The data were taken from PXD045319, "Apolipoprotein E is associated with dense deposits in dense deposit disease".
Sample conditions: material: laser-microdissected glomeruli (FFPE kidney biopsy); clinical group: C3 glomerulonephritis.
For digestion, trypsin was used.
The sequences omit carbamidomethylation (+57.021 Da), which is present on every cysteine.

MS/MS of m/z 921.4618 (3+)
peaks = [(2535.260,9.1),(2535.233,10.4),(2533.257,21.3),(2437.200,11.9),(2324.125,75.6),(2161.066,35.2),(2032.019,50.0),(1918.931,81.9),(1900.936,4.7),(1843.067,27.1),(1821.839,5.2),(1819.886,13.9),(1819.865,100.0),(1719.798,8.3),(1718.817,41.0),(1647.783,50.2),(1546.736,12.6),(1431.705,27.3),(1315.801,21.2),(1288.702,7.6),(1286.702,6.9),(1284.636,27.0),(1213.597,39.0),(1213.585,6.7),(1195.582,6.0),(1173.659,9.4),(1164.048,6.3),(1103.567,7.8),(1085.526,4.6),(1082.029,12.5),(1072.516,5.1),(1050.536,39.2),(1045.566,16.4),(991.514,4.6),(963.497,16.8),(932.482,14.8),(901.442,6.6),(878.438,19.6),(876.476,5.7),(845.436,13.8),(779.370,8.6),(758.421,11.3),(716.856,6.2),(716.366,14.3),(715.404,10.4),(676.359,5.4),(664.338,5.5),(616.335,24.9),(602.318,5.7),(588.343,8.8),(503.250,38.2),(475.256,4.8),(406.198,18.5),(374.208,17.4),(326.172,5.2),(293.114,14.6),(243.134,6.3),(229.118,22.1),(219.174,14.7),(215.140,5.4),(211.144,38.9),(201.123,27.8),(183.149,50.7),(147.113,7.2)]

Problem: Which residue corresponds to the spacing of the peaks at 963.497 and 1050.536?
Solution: A residue mass of 87.032, that of serine (S), matches the observed gap of 87.039.

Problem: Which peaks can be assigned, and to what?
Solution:
* 147.113 = y1 +K
* 676.359 = y5
* 876.476 = y7 +TV
* 963.497 = y8 +S
* 1050.536 = y9 +S
* 1213.597 = y10 +Y
* 1284.636 = y11 +A
* 1431.705 = y12 +F
* 1546.736 = y13 +D
* 1647.783 = y14 +T
* 1718.817 = y15 +A
* 1819.865 = y16 +T
* 1918.931 = y17 +V
* 2032.019 = y18 +L
* 2161.066 = y19 +E
* 2324.125 = y20 +Y
* 2437.200 = y21 +L
* 229.118 = b2 +VE
* 326.172 = b3 +P
* 602.318 = b5 +LY
* 1195.582 = y10-H2O
* 1900.936 = y17-H2O
* 1072.516 = y19-NH3++
* 201.123 = a2
* 183.149 = internal PL-CO
* 211.144 = internal PL
* 215.140 = internal EL-CO
* 243.134 = internal EL
* 293.114 = internal YE
* 374.208 = internal PLY
* 406.198 = internal LYE
* 503.250 = internal EPLY
* 616.335 = internal PLYEL
* 715.404 = internal PLYELV

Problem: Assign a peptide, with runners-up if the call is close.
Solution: VEPLYELVTATDFAYSSTVRQNMK - almost certain, 99%

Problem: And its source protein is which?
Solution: Complement component C8 beta chain (C8B, P07358), residues 467 to 490.

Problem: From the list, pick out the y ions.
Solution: y1, y5, y7, y8, y9, y10, y11, y12, y13, y14, y15, y16, y17, y18, y19, y20 and y21.

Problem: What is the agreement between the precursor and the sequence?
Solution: theoretical_mz=921.4617; error=+0.1 ppm.